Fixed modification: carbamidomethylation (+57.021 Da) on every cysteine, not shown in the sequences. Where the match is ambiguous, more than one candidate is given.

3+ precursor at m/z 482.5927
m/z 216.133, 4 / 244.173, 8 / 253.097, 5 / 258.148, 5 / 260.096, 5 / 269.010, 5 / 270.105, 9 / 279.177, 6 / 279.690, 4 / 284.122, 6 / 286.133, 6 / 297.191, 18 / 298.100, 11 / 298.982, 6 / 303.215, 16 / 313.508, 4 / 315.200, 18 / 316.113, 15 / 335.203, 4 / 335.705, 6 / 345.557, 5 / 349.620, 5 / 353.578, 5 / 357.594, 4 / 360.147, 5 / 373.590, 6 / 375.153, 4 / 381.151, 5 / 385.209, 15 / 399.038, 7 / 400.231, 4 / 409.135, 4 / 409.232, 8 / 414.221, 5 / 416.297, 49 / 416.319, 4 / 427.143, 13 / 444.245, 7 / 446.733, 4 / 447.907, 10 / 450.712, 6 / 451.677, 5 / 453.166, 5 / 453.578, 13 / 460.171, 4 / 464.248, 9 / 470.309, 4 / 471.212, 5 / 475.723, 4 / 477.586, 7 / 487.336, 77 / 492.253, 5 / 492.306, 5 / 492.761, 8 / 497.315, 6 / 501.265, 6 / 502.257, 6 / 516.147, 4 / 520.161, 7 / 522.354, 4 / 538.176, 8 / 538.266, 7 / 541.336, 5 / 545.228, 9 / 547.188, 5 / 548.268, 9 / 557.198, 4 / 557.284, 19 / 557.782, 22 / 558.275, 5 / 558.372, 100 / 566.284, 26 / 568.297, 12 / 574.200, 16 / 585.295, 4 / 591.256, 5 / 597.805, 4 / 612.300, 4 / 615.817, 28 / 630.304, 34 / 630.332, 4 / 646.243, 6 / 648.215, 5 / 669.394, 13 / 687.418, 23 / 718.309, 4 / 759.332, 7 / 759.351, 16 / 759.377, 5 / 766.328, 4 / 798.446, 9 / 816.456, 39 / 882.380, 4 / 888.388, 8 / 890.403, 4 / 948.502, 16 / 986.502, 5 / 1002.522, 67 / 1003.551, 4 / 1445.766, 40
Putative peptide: SKVEGEEEAALKR
Certainty: 99%
Modifications: none
Monoisotopic mass: 1444.7522 Da
Mass error: +2.8 ppm
Explained intensity: 66%
Backbone bonds with an ion: 11 of 12
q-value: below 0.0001
Protein match: ATP-dependent clp protease ATP-binding subunit ClpA (clpA, A0A0H3C9D6)
Neutral mass: 1444.756 Da
Order not shown by the fragments: K12-R13
Marked peaks: 216.133 [b2], 244.173 [y4++], 279.690 [y5++], 297.191 [b3-H2O], 298.100 [int(EGE-H2O)], 303.215 [y2], 315.200 [b3], 316.113 [int(EGE)], 335.203 [y6-H2O++], 385.209 [int(EAAL)], 416.297 [y3], 444.245 [b4], 453.578 [y12+++], 464.248 [y8-H2O++], 470.309 [y4-NH3], 471.212 [b9-H2O++], 487.336 [y4], 492.761 [y9-H2O++], 501.265 [b5], 541.336 [y5-NH3], 557.284 [y10-H2O++], 557.782 [y10-NH3++], 558.372 [y5], 566.284 [y10++], 612.300 [b6-H2O], 615.817 [y11++], 630.304 [b6], 669.394 [y6-H2O], 687.418 [y6], 759.351 [b7], 798.446 [y7-H2O], 816.456 [y7], 888.388 [b8], 1002.522 [y9], 1445.766 [precursor]

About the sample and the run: Sample source (organism): Caulobacter vibrioides NA1000. The sample: strain: NA1000; material: whole cells. Digestion of the proteins employed trypsin. Mass spectrometer used: timsTOF Pro.